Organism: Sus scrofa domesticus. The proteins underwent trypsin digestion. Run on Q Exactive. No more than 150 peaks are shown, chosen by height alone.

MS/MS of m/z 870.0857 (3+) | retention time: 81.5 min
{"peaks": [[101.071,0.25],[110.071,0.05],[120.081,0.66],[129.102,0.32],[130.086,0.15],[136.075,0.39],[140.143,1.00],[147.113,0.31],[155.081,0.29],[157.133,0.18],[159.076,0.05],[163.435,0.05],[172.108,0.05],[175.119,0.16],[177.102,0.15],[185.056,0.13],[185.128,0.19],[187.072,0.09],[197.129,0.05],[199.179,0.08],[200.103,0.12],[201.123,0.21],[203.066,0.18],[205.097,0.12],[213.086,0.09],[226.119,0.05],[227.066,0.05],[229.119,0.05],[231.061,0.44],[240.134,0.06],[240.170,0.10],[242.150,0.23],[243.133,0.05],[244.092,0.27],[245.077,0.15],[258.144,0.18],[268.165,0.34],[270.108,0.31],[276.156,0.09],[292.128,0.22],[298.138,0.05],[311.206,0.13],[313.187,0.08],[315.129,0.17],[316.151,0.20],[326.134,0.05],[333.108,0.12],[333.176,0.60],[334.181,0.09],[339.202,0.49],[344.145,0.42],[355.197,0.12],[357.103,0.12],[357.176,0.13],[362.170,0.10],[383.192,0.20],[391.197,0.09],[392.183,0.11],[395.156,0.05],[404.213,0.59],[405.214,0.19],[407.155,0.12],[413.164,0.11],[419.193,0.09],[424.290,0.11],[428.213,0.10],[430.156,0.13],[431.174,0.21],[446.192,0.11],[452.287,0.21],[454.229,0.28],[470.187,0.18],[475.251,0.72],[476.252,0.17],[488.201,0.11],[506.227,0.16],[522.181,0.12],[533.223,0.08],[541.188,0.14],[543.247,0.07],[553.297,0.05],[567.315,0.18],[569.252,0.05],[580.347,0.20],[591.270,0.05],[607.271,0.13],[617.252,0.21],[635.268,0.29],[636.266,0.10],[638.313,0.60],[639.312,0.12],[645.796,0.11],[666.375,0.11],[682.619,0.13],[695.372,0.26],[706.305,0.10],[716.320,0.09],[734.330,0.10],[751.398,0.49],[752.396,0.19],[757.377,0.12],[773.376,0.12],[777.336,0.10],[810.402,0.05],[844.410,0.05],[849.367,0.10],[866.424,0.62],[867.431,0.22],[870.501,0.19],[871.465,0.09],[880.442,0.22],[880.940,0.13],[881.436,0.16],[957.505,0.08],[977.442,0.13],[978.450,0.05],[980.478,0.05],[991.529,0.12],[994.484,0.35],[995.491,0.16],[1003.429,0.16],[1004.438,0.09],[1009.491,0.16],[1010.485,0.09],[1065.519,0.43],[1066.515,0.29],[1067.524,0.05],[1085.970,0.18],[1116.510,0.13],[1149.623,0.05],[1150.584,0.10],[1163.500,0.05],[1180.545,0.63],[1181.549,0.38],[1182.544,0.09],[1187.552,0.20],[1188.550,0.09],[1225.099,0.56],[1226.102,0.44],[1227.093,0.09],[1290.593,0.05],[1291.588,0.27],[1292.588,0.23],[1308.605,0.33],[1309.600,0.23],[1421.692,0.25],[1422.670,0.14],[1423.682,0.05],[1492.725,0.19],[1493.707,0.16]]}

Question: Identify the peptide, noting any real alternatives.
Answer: DDLSGFVDPGLALQDAQDLYAAGEK, probability 99%

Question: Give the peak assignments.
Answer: 147.113 y1 | 276.156 y2 | 333.176 y3 | 404.213 y4 | 475.251 y5 | 638.313 y6 | 751.398 y7 | 866.424 y8 | 994.484 y9 | 1065.519 y10 | 1180.545 y11 | 1308.605 y12 | 1421.692 y13 | 1492.725 y14 | 880.442 y17^2 | 231.061 b2 | 344.145 b3 | 431.174 b4 | 488.201 b5 | 635.268 b6 | 734.330 b7 | 849.367 b8 | 1003.429 b10 | 1116.510 b11 | 1187.552 b12 | 129.102 y1-18 | 130.086 y1-17 | 258.144 y2-18 | 1290.593 y12-18 | 1291.588 y12-17 | 645.796 y12-18^2 | 326.134 b3-18 | 413.164 b4-18 | 470.187 b5-18 | 617.252 b6-18 | 716.320 b7-18 | 203.066 a2 | 316.151 a3 | 607.271 a6 | 155.081 int PG | 157.133 int LA-28 | 159.076 int DA-28 | 172.108 int AQ-28 | 177.102 int GF-28 | 185.128 int LA | 187.072 int DA | 200.103 int AQ | 201.123 int LS | 205.097 int GF | 213.086 int DP | 229.119 int DL | 242.150 int LQ | 244.092 int QD | 268.165 int PGL | 270.108 int DPG | 292.128 int SGF | 313.187 int ALQ | 315.129 int QDA | 339.202 int PGLA | 357.176 int LQD | 362.170 int FVD | 383.192 int DPGL | 391.197 int SGFV | 392.183 int DLY | 405.214 int LSGF | 419.193 int GFVD | 428.213 int ALQD | 430.156 int DAQD | 452.287 int PGLAL | 580.347 int PGLALQ | 101.071 immonium Q | 120.081 immonium F | 136.075 immonium Y | 334.181 y3+i | 476.252 y5+i | 636.266 b6+i | 639.312 y6+i | 752.396 y7+i | 867.431 y8+i | 880.940 y17^2+i | 881.436 y17^2+2i | 995.491 y9+i | 1004.438 b10+i | 1066.515 y10+i | 1067.524 y10+2i | 1181.549 y11+i | 1182.544 y11+2i | 1188.550 b12+i | 1292.588 y12-17+i | 1309.600 y12+i

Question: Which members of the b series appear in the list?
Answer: b2, b3, b4, b5, b6, b7, b8, b10, b11 and b12.

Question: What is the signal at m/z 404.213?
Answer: m/z 404.213 is identified as y4, representing the last 4 residues (AGEK), charge 1+.

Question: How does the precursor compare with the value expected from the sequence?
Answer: A theoretical m/z of 870.0853 puts the error at +0.5 ppm.

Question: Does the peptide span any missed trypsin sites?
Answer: No missed cleavages.